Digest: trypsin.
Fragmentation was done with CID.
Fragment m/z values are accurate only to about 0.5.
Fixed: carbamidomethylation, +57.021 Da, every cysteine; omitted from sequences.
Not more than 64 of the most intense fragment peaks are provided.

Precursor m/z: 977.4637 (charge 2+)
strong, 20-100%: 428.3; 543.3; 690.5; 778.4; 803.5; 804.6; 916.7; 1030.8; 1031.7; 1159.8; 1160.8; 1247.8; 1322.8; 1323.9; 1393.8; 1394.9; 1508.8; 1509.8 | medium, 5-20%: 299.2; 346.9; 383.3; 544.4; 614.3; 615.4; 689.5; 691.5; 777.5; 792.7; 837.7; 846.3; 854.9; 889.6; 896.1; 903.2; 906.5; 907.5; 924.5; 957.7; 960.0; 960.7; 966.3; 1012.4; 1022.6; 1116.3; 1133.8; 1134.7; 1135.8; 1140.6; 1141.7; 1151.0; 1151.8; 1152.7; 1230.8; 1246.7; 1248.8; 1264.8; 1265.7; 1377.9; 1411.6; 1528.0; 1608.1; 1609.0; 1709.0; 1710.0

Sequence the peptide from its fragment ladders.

Charge 2+ and m/z 977.4637 put the neutral mass of the precursor at 1952.913 Da.

y series, C-terminal residue first, counted from water plus a proton (19.018):
y ion 543.3: +524.3 = an unassigned stretch
y ion 690.5: +147.2 = F
y ion 803.5: +113.0 = L/I
y ion 916.7: +113.2 = L/I
y ion 1030.8: +114.1 = N
y ion 1159.8: +129.0 = E
y ion 1322.8: +163.0 = Y
y ion 1393.8: +71.0 = A
y ion 1508.8: +115.0 = D
y ion 1608.1: +99.3 = V
y ion 1709.0: +100.9 = T
The gap from the last y ion to the whole peptide (MH+) is 244.9, which corresponds to a gap (could be M + N, in either order)

b series, reading in from the N-terminus, initial value a proton (1.007):
b ion 924.5: +923.5 = an unassigned stretch
b ion 1264.8: +340.3 = an unassigned stretch

From these steps alone: [244.9 Da]TVDAYENLLF[524.3 Da]. Leu and Ile weigh the same, so both are written L.

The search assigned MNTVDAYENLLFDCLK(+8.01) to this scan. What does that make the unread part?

- MN: calculated 245.083, observed 244.9
- DC(+57.02)LK(+8.01): calculated 524.251, observed 524.3
The peptide's calculated mass is 1952.910 Da.

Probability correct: 99%
Explained peaks: 690.5 [y5] | 1159.8 [y9] | 1508.8 [y12] | 1322.8 [y10] | 803.5 [y6] | 1030.8 [y8] | 1393.8 [y11] | 543.3 [y4] | 1323.9 [y10 13C] | 1160.8 [y9 13C] | 1509.8 [y12 13C] | 1394.9 [y11 13C] | 778.4 [b7-NH3] | 804.6 [y6 13C] | 1031.7 [y8 13C] | 428.3 [y3 or b4-H2O] | 916.7 [y7] | 691.5 [y5 13C] | 1264.8 [b11] | 614.3 [b6-H2O] | 1265.7 [b11 13C] | 906.5 [b8-H2O] | 1141.7 [y9-H2O] | 777.5 [b7-H2O] | 1609.0 [y13 13C] | 903.2 [y15-H2O++] | 1608.1 [y13] | 1709.0 [y14] | 544.4 [y4 13C] | 1246.7 [b11-H2O] | 924.5 [b8] | 1710.0 [y14 13C] | 854.9 [y14++]